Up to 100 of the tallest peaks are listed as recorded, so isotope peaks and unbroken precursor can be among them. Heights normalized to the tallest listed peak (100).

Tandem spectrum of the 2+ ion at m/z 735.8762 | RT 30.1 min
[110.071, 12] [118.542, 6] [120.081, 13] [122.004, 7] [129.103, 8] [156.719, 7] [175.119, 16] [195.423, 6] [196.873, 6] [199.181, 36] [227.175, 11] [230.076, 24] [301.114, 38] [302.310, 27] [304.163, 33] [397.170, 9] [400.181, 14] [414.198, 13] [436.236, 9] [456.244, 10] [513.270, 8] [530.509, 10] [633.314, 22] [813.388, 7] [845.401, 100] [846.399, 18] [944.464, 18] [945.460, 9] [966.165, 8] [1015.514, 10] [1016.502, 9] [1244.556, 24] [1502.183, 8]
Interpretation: LINDAVPDTIDER (0.99)
PTMs: none | Molecular formula: C62H103N17O24 | Theoretical neutral mass: 1469.7362 Da | Measured neutral mass: 1469.738 Da
Peak identities: 175.119 (y1), 199.181 (a2), 227.175 (b2), 230.076 (internal-ND), 301.114 (internal-NDA), 304.163 (y2), 400.181 (internal-NDAV), 414.198 (y7-H2O^2), 456.244 (b4), 633.314 (y5), 845.401 (y7), 846.399 (y7 iso1), 944.464 (y8), 945.460 (y8 iso1), 1015.514 (y9), 1244.556 (y11)

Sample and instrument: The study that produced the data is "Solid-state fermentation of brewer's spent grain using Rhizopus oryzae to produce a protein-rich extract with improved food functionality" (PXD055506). Species in the dataset: Hordeum vulgare and Rhizopus arrhizus. Brewer's spent grain, a brewing side stream, was fermented in solid state with the edible fungus Rhizopus oryzae to make a protein-rich extract for food use. Proteomics characterised the protein composition of raw and fermented spent grain and of protein extracts made from fermented and non-fermented grain, including different fermentation times. The sample: treatment: solid-state fermentation with Rhizopus oryzae; material: brewer's spent grain. The proteins were cleaved with trypsin. Run on Q Exactive HF, fragmented with HCD.